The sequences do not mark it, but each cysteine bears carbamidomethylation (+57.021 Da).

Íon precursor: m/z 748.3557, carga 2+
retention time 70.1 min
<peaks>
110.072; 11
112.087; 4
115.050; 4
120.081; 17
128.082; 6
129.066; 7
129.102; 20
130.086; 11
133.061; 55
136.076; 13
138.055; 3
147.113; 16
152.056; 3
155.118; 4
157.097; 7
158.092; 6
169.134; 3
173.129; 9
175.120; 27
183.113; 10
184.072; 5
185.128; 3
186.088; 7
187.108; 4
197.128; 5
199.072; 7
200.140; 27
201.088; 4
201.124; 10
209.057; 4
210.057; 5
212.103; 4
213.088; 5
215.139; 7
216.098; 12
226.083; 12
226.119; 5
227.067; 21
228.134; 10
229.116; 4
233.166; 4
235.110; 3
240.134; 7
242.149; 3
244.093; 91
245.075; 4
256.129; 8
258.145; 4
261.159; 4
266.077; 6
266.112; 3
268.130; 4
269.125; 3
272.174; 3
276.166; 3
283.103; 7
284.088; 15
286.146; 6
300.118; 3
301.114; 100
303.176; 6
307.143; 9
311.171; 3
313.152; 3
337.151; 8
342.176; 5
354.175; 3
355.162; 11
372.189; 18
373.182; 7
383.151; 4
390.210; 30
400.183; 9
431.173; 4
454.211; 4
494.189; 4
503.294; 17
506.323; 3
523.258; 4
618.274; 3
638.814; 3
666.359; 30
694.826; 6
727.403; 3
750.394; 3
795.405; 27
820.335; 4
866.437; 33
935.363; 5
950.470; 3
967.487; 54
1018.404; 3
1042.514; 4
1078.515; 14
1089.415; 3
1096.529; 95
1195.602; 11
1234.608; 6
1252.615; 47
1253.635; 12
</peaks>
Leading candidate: DQGVETAEYISQR
Estimated confidence: secure
Mods: none; Calculated mass: 1494.6951 Da; Error: +1.2 ppm; Intensity explained: 65%; Organism: Caenorhabditis elegans
Ion assignments: immonium R-NH3 112.087, GV-CO internal 129.102, immonium Y 136.076, GV internal 157.097, y1-NH3 158.092, IS-CO internal 173.129, y1 175.120, IS-H2O internal 183.113, QG internal 186.088, AE internal 201.088, IS internal 201.124, a2 216.098, b2-H2O 226.083, b2-NH3 227.067, b2 244.093, b3-H2O 283.103, b3-NH3 284.088, b3 301.114, y2 303.176, a4 372.189, y3-NH3 373.182, y3 390.210, b4 400.183, y4 503.294, y5 666.359, y6 795.405, y7 866.437, y8 967.487, y9-H2O 1078.515, y9 1096.529, y10 1195.602, y11-H2O 1234.608, y11 1252.615

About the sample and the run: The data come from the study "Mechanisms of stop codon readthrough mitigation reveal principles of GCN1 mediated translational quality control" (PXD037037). Species listed for the study: Caenorhabditis elegans and Homo sapiens. Protein digestion was performed with trypsin. Recorded with HCD fragmentation (instrument: Q Exactive HF).